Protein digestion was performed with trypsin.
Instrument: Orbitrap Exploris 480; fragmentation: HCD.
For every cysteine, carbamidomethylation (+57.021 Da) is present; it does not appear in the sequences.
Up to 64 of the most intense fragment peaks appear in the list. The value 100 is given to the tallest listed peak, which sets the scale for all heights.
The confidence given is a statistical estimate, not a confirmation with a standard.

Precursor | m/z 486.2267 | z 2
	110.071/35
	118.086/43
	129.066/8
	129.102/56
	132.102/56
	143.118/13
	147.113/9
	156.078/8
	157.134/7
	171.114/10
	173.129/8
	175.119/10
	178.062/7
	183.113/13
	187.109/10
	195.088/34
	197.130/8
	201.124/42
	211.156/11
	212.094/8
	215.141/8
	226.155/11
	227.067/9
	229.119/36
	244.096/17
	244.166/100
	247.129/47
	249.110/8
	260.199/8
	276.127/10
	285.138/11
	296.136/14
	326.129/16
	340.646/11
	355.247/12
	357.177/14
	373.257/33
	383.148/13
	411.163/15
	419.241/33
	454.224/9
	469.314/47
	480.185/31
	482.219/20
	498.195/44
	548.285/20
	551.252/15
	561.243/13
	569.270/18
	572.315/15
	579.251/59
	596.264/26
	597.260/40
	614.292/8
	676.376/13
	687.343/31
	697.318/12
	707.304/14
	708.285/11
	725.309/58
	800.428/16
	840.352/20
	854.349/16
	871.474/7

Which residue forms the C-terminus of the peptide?
Leucine or isoleucine, i.e. L/I.

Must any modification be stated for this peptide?
None to report.

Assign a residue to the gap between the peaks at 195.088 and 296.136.
Taking the difference yields 101.048, in agreement with threonine (T), residue mass 101.048.

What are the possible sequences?
GHTDSVQDI
ID confidence: near certain

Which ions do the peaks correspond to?
immonium H at 110.07, y1 at 132.10, b2 at 195.09, y2-H2O at 229.12, y2 at 247.13, b3 at 296.14, y3-H2O at 357.18, b4 at 411.16, b5-H2O at 480.19, b5 at 498.20, a6 at 569.27, b6-H2O at 579.25, b6 at 597.26, b7-H2O at 707.30, b8 at 840.35

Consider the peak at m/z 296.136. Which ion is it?
The peak at m/z 296.136 is assigned to b3, which represents the first 3 residues (GHT), charge 1+.

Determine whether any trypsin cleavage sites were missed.
No missed sites.